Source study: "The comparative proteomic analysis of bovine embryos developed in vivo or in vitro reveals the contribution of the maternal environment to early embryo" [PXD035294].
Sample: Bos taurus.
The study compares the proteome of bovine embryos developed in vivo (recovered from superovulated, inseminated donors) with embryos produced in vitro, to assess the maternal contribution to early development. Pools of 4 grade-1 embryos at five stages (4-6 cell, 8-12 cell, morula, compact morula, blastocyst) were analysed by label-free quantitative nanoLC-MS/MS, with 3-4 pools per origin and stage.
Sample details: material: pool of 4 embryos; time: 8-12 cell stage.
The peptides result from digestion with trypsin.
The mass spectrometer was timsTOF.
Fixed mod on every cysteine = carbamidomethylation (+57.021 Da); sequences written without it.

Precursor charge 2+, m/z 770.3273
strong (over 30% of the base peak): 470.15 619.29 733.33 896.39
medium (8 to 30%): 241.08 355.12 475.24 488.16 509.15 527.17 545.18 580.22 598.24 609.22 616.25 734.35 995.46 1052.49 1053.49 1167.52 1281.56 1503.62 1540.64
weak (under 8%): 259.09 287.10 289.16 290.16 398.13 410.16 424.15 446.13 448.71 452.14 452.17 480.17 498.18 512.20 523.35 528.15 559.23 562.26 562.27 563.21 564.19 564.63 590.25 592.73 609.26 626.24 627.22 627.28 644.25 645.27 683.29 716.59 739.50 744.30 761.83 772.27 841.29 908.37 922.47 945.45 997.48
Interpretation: EENDGVYNGSWGGR (confidence 0.99)
PTMs: none
Elemental formula: C64H90N20O25
Mass error: +0.9 ppm
Explained intensity: 64%
Bonds covered: 9 of 13
Peaks accounted for: {"y8": 896.39, "y6": 619.29, "y7": 733.33, "b4-H2O": 470.15, "b5-H2O": 527.17, "y10+i": 1053.49, "y10": 1052.49, "b4": 488.16, "b3-H2O": 355.12, "y11": 1167.52, "y4": 475.24, "y9": 995.46, "a6": 616.25, "b5": 545.18, "b2-H2O": 241.08, "y12": 1281.56, "y5": 562.27, "b6-H2O": 626.24, "b6-NH3": 627.22, "b6": 644.25, "b2": 259.09, "y8(2+)": 448.71, "int(NDG)": 287.10}